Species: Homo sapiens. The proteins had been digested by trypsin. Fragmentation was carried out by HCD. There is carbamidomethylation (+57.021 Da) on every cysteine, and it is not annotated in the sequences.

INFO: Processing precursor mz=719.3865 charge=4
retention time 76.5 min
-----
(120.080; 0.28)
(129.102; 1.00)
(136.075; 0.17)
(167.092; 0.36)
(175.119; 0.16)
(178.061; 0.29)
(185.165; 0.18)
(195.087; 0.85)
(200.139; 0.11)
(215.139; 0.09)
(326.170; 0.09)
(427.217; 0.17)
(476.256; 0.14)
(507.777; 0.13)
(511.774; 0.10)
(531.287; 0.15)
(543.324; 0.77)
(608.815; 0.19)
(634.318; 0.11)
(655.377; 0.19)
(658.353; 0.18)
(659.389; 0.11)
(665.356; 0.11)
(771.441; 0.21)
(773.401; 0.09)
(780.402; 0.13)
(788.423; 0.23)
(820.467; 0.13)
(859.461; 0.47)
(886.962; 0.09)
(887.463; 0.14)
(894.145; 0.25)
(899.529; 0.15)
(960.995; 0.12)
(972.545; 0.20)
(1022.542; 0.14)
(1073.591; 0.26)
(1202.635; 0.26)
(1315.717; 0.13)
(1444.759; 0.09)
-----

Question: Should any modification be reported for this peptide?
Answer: The answer is no.

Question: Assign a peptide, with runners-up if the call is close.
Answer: GHPDRLPLQMALTELETLAEKLNER
How sure: 99%

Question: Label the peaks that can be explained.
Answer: 167.092 (a2) | 175.119 (y1) | 195.087 (b2) | 215.139 (internal LT) | 507.777 (b9++) | 531.287 (y4) | 608.815 (b11++) | 665.356 (b12++) | 773.401 (b7) | 780.402 (b14++) | 788.423 (y6) | 859.461 (y7) | 894.145 (y23+++) | 972.545 (y8) | 1073.591 (y9) | 1202.635 (y10) | 1315.717 (y11) | 1444.759 (y12)

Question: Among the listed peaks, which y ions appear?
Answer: y1, y4, y6, y7, y8, y9, y10, y11, y12 and y23.

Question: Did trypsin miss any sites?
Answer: The count is 2, after R5 and K21.

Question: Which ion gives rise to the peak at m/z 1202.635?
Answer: mz=1202.635; ion=y10; description=the last 10 residues (ETLAEKLNER), charge 1+

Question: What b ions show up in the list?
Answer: b2, b7, b9, b11, b12 and b14.